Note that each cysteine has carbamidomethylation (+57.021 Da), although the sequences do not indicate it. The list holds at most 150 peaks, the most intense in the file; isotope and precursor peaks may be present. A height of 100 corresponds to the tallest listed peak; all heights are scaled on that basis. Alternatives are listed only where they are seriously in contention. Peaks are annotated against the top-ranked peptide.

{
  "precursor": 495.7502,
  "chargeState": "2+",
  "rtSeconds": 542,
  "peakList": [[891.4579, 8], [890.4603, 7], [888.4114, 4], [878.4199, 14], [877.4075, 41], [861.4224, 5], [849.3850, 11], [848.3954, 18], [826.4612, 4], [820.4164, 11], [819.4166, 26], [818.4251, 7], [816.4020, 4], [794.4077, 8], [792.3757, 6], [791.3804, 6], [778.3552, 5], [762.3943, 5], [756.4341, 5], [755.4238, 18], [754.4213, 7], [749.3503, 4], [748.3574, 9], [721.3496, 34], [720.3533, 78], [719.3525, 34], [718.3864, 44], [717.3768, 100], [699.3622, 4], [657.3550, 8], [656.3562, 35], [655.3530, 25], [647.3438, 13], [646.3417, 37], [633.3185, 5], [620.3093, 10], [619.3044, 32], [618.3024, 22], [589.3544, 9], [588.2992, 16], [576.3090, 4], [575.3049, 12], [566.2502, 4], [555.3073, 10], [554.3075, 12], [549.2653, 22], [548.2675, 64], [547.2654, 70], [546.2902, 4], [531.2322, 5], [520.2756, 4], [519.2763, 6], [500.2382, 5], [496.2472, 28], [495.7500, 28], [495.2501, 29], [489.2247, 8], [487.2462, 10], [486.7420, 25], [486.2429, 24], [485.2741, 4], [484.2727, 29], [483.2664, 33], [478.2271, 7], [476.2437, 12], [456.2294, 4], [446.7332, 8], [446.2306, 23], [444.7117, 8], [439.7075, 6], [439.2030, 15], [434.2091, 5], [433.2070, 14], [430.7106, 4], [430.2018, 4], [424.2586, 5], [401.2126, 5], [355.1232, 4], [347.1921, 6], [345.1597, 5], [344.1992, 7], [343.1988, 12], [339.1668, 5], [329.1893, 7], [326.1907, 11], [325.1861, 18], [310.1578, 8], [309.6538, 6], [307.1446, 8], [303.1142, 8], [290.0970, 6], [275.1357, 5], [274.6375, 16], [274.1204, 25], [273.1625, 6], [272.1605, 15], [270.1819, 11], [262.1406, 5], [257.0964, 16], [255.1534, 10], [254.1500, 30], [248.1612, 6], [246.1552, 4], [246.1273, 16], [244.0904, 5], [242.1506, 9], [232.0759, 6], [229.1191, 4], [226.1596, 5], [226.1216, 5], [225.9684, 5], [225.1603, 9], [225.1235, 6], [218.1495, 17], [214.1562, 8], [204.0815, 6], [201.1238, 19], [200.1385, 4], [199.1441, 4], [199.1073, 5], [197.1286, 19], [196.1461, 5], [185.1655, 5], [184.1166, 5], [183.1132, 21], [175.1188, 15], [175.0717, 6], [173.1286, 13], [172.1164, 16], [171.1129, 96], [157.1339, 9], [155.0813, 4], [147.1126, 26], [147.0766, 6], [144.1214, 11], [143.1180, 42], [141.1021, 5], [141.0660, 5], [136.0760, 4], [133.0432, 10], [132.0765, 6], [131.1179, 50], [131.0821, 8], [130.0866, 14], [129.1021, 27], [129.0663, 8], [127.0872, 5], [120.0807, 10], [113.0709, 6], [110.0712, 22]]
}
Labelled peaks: [(147.11, "y1"), (218.15, "y2"), (347.19, "y3"), (476.24, "y4"), (575.30, "y5"), (646.34, "y6"), (717.38, "y7"), (877.41, "y8"), (439.20, "y8++"), (274.12, "b2"), (345.16, "b3"), (129.10, "y1-H2O"), (130.09, "y1-NH3"), (200.14, "y2-H2O"), (201.12, "y2-NH3"), (699.36, "y7-H2O"), (430.20, "y8-H2O++"), (246.13, "a2"), (486.74, "p-H2O++"), (495.75, "p++"), (242.15, "AAV internal"), (303.11, "CAA internal"), (133.04, "Imm-C(cam)"), (439.71, "y8++ isotope"), (487.25, "p-H2O++ isotope"), (496.25, "p++ isotope"), (576.31, "y5 isotope"), (647.34, "y6 isotope"), (718.39, "y7 isotope")]
Best match: LCAAVEEAK
ID confidence: 0.99
Other candidates: none in contention
Mods: only the fixed ones
Elemental formula: C41H71N11O15S
Calculated monoisotopic mass: 989.4852 Da
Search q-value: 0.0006
Neutral mass: 989.486 Da
Residues the ladder does not order: none
Likely co-fragmented peptide: VAVTAPGM[Oxidation]AR, charge 2, m/z 494.76; its peaks: b2 171.11, y1 175.12, y2 246.16, b3 270.18, y5 547.27, y6 618.30, y7 719.35

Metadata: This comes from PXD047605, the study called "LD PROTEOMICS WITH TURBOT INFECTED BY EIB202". The sample is from Scophthalmus maximus. Sample details: material: liver lipid droplets; time: 48 hours post-injection; treatment: PBS injection (control). Protein digestion was performed with trypsin. The instrument was Q Exactive HF, and the fragmentation method was HCD.